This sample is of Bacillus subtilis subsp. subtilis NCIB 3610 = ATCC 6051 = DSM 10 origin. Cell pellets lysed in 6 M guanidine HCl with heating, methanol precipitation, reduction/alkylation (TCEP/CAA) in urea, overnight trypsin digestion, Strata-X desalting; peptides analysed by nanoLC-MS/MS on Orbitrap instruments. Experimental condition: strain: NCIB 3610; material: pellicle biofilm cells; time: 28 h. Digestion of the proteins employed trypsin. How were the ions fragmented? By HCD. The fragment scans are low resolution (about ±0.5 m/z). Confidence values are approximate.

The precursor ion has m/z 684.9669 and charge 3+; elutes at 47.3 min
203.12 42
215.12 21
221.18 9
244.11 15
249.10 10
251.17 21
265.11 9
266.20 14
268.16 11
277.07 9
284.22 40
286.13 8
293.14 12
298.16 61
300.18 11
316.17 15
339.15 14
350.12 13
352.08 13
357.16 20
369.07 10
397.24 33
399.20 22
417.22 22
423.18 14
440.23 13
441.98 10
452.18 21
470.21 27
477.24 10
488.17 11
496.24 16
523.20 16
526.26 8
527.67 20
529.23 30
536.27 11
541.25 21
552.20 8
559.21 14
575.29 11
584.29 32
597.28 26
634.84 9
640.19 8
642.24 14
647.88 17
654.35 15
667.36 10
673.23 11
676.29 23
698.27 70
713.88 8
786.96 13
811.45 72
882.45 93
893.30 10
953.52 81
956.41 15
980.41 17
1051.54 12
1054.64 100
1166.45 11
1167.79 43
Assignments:
  352.08 b3
  423.18 y3
  526.26 y9^2
  536.27 y4
  647.88 y12^2
  673.23 y5
  786.96 y14^2
  893.30 y7
  980.41 y8
  1051.54 y9
  1166.45 y10
Assignment: MGYEFMGADASGYHLFEK 0.90
Modifications: none | Backbone bonds with an ion: 10 of 17 | From protein: Uncharacterized N-acetyltransferase YesJ (yesJ, O31513) | Position in protein: 158-175 | Organism: Bacillus subtilis | Precursor neutral mass: 2051.879 Da